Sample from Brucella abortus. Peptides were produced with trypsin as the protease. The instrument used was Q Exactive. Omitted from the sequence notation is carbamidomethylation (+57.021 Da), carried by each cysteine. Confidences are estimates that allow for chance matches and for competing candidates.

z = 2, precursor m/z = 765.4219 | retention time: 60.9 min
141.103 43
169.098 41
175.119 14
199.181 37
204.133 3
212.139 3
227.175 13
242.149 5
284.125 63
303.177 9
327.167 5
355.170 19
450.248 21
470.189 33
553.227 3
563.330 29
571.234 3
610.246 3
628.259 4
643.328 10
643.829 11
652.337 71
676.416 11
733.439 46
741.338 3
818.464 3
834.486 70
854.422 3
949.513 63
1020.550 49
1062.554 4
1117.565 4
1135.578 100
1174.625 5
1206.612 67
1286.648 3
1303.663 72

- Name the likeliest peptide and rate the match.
  LLPADADTGILFQR (secure)

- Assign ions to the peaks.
  internal PA-CO 141.103
internal PA 169.098
y1 175.119
a2 199.181
b2 227.175
internal PAD 284.125
y2 303.177
y3 450.248
internal PADAD 470.189
y4 563.330
internal PADADT 571.234
y12-H2O(2+) 643.328
y12-NH3(2+) 643.829
y12(2+) 652.337
y5 676.416
y6 733.439
y7 834.486
b9 854.422
y8 949.513
y9 1020.550
y10-H2O 1117.565
y10 1135.578
y11 1206.612
y12-NH3 1286.648
y12 1303.663